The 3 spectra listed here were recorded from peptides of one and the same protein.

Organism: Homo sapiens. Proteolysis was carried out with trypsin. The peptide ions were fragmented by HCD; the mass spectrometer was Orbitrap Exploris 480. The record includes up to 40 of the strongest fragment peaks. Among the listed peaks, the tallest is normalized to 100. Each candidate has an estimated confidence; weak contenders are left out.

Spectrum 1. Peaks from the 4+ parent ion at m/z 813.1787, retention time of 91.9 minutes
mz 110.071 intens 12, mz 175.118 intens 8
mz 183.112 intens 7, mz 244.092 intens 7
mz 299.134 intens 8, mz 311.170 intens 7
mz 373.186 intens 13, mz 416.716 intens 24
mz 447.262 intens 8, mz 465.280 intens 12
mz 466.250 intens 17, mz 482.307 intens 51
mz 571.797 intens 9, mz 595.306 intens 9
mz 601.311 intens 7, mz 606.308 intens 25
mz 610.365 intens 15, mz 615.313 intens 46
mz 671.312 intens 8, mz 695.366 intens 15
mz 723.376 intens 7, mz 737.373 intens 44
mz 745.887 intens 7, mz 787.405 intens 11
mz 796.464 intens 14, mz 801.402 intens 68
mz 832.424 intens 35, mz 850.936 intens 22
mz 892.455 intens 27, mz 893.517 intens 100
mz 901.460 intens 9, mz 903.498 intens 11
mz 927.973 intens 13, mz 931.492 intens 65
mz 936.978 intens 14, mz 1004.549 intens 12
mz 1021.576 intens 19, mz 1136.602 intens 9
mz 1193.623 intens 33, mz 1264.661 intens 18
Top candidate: (tmtpro)-FGGEHVPNSPFQVTALAGDQPSVQPPLR
Confidence: confident
Labelled peaks: 110.071 immonium H, 175.118 y(1), 244.092 internal DQ, 299.134 internal PNS, 311.170 internal VPN, 373.186 internal PFQ, 416.716 b(5)^2, 447.262 y(8)^2, 465.280 y(4)-NH3, 466.250 b(6)^2, 482.307 y(4), 571.797 b(8)^2, 606.308 b(9)-H2O^2, 610.365 y(5), 615.313 b(9)^2, 671.312 internal PNSPFQ, 695.366 b(4), 737.373 b(11)^2, 796.464 y(7), 801.402 b(12)^2, 832.424 b(5), 850.936 b(13)^2, 892.455 b(14)-H2O^2, 893.517 y(8), 901.460 b(14)^2, 903.498 a(6), 927.973 b(15)-H2O^2, 931.492 b(6), 936.978 b(15)^2, 1004.549 y(9)-NH3, 1021.576 y(9), 1136.602 y(10), 1193.623 y(11), 1264.661 y(12)

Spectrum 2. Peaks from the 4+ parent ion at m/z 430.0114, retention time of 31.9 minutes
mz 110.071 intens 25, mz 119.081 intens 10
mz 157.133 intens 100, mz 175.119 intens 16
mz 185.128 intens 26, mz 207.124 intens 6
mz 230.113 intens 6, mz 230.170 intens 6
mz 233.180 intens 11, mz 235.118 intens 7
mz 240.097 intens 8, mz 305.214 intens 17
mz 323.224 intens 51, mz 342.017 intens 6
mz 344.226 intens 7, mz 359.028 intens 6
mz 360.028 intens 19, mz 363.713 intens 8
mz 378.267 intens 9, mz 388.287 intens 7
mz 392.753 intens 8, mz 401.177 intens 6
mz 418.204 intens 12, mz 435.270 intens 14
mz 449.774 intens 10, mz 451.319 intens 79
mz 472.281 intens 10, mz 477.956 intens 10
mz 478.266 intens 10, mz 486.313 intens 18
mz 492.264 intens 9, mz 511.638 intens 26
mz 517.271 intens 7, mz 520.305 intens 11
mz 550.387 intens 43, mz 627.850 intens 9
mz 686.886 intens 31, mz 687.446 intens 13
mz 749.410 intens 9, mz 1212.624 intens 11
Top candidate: (tmtpro)-ALTQTGGPHVK(tmtpro)
Confidence: confident
Labelled peaks: 110.071 immonium H, 305.214 whole tag, 344.226 y(3)^2, 392.753 y(4)^2, 449.774 y(6)^2, 451.319 y(1), 550.387 y(2), 687.446 y(3)

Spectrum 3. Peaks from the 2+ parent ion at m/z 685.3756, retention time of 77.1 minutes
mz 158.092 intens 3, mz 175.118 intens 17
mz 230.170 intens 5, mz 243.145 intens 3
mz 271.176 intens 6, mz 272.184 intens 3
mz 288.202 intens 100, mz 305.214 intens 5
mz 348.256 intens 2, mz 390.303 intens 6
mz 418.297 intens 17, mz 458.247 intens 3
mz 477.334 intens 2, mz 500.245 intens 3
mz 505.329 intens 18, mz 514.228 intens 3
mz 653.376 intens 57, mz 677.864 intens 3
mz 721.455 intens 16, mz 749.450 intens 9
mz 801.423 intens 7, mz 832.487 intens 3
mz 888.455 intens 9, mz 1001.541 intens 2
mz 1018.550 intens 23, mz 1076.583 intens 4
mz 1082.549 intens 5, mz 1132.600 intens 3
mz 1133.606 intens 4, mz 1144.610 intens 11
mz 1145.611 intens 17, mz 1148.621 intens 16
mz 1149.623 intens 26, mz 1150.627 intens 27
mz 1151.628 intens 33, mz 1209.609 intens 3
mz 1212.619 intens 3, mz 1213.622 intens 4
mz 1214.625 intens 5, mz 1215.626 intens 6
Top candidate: (tmtpro)-LSPFM(ox)ADIR
Confidence: confident
Labelled peaks: 158.092 y(1)-NH3, 175.118 y(1), 271.176 y(2)-NH3, 288.202 y(2), 305.214 whole tag, 390.303 a(1), 418.297 b(1), 477.334 a(2), 505.329 b(2), 653.376 p-CH4SO^2, 721.455 a(4), 749.450 b(4), 801.423 y(7)-CH4SO, 832.487 b(5)-CH4SO, 888.455 y(8)-CH4SO, 1018.550 b(7)-CH4SO, 1082.549 b(7)

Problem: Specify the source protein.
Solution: Filamin-A (FLNA, P21333).